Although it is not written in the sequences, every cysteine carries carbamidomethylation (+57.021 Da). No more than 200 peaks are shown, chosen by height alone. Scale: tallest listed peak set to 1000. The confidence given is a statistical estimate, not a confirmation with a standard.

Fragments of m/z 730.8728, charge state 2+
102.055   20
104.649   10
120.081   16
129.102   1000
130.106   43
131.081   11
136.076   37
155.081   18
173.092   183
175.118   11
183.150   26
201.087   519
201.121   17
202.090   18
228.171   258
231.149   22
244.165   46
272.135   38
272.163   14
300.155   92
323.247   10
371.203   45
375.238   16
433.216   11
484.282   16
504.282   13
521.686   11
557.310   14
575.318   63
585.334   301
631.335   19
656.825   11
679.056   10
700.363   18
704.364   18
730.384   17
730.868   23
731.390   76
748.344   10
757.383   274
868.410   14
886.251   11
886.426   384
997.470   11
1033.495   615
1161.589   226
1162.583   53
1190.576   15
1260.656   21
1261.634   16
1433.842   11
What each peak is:
- y1, 175.118
- y2, 272.135
- y3, 371.203
- y4, 484.282
- y5, 585.334
- y6, 700.363
- y7, 757.383
- y8, 886.426
- y9, 1033.495
- y10, 1161.589
- y11, 1260.656
- b2, 201.087
- b3, 300.155
- b5, 575.318
- b6, 704.364
- y8-H2O, 868.410
- b5-H2O, 557.310
- a2, 173.092
- a3, 272.163
- p²⁺, 730.868
- VK internal, 228.171
- VKF internal, 375.238
- EVKF internal, 504.282
- imm E, 102.055
- imm F, 120.081
- b2 M+1, 202.090
- y10 M+1, 1162.583
Ranked matches:
1. AEVKFEGDTLVN[Ammonia-loss]R, probability 75%
2. another sequence or form, probability 25%

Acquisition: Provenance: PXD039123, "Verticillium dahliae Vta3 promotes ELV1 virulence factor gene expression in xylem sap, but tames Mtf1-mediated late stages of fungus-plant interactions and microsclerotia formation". Sample: Verticillium dahliae JR2. The study examines how the transcription factor Vta3 of the tomato wilt fungus Verticillium dahliae controls virulence genes and the regulator Mtf1. For proteomics, GFP-Trap pull-downs from the wild type, a free-GFP strain and a Vta3-GFP strain tested whether Mtf1 co-purifies with Vta3. Conditions of this sample: strain: JR2; material: mycelium; medium: potato dextrose medium; time: 5 days growth; extract: GFP-Trap pull-down eluate. Peptides were generated by digestion with trypsin. Spectrometer: Q Exactive HF. Processing: isotope clusters collapsed and converted to charge 1; other peaks left as measured.